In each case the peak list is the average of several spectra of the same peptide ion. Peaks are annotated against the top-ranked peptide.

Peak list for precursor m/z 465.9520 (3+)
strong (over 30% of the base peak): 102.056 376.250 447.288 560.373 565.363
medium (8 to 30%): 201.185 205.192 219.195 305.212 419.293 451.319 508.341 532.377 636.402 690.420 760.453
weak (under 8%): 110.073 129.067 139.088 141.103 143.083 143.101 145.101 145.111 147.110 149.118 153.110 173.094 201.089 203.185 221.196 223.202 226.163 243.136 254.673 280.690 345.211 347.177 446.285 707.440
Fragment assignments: y1 +K(itraq8) at 451.319 | y1++ at 226.163 | y2 +G at 508.341 | y2++ at 254.673 | y3 +G at 565.363 | y4 +A at 636.402 | y5 +A at 707.440 | b1 +(itraq8)-A at 376.250 | b2 +A at 447.288 | b3 +I at 560.373 | b5 +EA at 760.453 | a2 at 419.293 | a3 at 532.377 | int AG at 129.067 | int AA at 143.083 | int EA-CO at 173.094 | int EA at 201.089 | int IE at 243.136 | imm. E at 102.056 | cleaved tag at 305.212
Possible identities:
1) (itraq8)-AAIEAAGGK(itraq8)	0.99
Modified residues: an iTRAQ 8-plex tag on the N-terminus and an iTRAQ 8-plex tag on K9 | Chemical formula: C47[13C]14H106N16[15N]2O18 | From protein: Large ribosomal subunit protein uL15 (rplO, P02413) | Residues whose order the peaks leave open: none

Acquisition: Sample from Escherichia coli. Dissociation method: HCD.